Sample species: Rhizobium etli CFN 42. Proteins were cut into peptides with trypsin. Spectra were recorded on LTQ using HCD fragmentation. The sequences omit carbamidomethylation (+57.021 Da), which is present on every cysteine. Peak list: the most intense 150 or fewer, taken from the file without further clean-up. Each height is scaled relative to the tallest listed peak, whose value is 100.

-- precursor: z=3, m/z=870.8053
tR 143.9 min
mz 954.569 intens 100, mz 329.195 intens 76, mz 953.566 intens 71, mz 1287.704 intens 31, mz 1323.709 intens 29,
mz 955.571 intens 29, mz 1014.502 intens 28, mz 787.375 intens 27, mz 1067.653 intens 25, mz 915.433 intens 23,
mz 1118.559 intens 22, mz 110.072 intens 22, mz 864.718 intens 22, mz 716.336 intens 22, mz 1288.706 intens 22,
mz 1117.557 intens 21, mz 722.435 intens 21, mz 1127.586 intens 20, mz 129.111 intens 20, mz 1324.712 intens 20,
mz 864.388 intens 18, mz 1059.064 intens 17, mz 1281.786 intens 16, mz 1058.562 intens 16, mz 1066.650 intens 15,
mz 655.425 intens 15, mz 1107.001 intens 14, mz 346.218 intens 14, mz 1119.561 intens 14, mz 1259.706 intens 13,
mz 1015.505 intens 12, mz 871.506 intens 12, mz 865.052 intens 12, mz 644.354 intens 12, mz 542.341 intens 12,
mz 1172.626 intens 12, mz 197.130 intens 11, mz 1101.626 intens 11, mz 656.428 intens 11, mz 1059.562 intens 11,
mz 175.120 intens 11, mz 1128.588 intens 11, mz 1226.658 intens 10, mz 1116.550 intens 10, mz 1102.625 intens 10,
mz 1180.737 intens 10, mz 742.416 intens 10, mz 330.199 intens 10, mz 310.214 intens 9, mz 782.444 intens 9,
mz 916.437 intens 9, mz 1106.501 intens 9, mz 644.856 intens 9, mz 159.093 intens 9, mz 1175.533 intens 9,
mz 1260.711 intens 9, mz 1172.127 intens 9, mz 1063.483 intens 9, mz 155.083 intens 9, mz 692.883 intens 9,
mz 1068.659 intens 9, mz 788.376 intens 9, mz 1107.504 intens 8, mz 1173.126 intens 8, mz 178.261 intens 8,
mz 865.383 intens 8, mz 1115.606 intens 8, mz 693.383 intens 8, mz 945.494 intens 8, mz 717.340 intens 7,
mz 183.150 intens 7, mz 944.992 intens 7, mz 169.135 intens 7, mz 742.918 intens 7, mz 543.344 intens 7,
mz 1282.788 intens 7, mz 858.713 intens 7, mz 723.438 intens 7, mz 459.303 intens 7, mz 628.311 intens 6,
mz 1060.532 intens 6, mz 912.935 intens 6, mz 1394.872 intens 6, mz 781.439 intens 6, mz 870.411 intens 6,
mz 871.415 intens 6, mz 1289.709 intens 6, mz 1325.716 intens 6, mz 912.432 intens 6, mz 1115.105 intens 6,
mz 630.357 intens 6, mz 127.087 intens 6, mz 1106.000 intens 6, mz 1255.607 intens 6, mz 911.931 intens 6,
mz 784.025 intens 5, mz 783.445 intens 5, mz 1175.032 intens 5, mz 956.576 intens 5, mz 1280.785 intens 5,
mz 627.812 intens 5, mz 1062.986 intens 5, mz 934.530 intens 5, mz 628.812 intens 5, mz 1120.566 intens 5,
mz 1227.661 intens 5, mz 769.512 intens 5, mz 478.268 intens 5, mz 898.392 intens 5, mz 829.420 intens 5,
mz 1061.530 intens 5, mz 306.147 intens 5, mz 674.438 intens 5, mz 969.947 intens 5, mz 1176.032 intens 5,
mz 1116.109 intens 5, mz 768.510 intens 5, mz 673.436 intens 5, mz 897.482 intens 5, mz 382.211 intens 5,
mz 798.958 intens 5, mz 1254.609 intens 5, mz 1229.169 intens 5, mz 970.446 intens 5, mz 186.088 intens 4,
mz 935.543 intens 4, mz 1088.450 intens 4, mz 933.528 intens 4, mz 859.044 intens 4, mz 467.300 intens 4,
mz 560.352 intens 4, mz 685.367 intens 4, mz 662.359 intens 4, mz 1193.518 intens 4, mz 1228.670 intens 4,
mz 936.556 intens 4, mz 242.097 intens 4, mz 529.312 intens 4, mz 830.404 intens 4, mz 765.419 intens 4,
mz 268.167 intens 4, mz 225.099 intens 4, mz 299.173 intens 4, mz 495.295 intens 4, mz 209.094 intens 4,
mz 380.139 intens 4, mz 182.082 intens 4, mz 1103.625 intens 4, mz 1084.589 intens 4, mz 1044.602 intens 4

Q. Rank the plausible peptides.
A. GPLNIARPPQGWPVIVQAGQSDPGR
Confidence: confident, 99%

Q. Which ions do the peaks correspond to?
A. [(175.120, "y1"), (329.195, "y3"), (716.336, "y7"), (787.375, "y8"), (915.433, "y9"), (1014.502, "y10"), (1127.586, "y11"), (1226.658, "y12"), (1323.709, "y13"), (662.359, "y13^2+"), (944.992, "y18^2+"), (1058.562, "y20^2+"), (1115.105, "y21^2+"), (1172.127, "y22^2+"), (155.083, "b2"), (268.167, "b3"), (382.211, "b4"), (495.295, "b5"), (722.435, "b7"), (1044.602, "b10"), (1101.626, "b11"), (1287.704, "b12"), (644.354, "b12^2+"), (692.883, "b13^2+"), (742.416, "b14^2+"), (798.958, "b15^2+"), (478.268, "b5-17"), (1084.589, "b11-17"), (127.087, "a2"), (467.300, "a5"), (1259.706, "a12"), (299.173, "int. NIA"), (310.214, "int. PVI"), (159.093, "imm. W"), (330.199, "y3 M+1"), (644.856, "b12^2+ M+1"), (693.383, "b13^2+ M+1"), (717.340, "y7 M+1"), (723.438, "b7 M+1"), (742.918, "b14^2+ M+1"), (788.376, "y8 M+1"), (916.437, "y9 M+1"), (945.494, "y18^2+ M+1"), (1015.505, "y10 M+1"), (1059.064, "y20^2+ M+1"), (1059.562, "y20^2+ M+2"), (1102.625, "b11 M+1"), (1103.625, "b11 M+2"), (1115.606, "y21^2+ M+1"), (1116.109, "y21^2+ M+2"), (1128.588, "y11 M+1"), (1172.626, "y22^2+ M+1"), (1173.126, "y22^2+ M+2"), (1227.661, "y12 M+1"), (1228.670, "y12 M+2"), (1260.711, "a12 M+1"), (1288.706, "b12 M+1"), (1289.709, "b12 M+2"), (1324.712, "y13 M+1"), (1325.716, "y13 M+2")]

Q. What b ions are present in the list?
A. b2, b3, b4, b5, b7, b10, b11, b12, b13, b14 and b15.